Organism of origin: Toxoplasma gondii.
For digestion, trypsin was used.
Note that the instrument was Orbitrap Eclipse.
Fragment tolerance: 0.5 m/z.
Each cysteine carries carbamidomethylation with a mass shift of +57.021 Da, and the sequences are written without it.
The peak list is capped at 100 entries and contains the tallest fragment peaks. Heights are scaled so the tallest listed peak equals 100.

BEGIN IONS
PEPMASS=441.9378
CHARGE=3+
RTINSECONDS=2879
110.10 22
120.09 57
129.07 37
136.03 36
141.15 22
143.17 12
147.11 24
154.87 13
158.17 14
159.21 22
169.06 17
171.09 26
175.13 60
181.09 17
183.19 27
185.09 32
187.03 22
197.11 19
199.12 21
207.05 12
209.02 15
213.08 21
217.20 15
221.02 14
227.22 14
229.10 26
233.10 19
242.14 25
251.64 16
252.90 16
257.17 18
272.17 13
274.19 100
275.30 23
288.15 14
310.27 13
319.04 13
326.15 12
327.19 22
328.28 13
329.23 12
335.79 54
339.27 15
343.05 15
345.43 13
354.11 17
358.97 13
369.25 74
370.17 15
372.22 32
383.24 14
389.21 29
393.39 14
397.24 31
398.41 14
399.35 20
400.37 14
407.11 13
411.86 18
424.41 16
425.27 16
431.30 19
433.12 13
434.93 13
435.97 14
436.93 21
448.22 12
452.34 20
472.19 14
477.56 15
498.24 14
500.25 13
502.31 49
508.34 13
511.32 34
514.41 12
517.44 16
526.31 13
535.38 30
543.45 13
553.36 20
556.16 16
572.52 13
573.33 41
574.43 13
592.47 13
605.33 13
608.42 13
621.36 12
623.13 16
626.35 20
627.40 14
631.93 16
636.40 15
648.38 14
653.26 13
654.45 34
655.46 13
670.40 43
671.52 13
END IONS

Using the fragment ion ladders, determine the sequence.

The uncharged mass of the precursor at m/z 441.9378 (3+) is 1322.792 Da.

From a start of water plus a proton (19.018), the y ions read from the C-terminal end:
y1 175.13: +156.11 = R
y2 274.19: +99.06 = V
y3 389.21: +115.02 = D
y4 502.31: +113.10 = L/I
y5 573.33: +71.02 = A
y6 670.40: +97.07 = P
From the end of the y ladder to the whole peptide (MH+): 653.40 = unidentified residues

b series, read from the N-terminus, beginning at a proton (1.007):
b? 339.27: +338.26 = unidentified residues
b? 452.34: +113.07 = L/I
b? 553.36: +101.02 = T
b? 654.45: +101.09 = T

Together the steps give <gap 338.26>LTTPALDVR, with each open stretch written as its mass. L is written for L/I.

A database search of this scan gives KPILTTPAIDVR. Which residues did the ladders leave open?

- KPI: calculated 338.232, observed 338.26
Total: 1322.792 Da calculated, 1322.792 Da from the precursor.

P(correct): 0.99
Ions assigned:
  175.13 y1
  274.19 y2
  335.79 y6++
  339.27 b3
  389.21 y3
  411.86 b8++
  436.93 y8++
  452.34 b4
  502.31 y4
  535.38 b5-H2O
  553.36 b5
  573.33 y5
  574.43 y5 M+1
  654.45 b6
  655.46 b6 M+1
  670.40 y6
  671.52 y6 M+1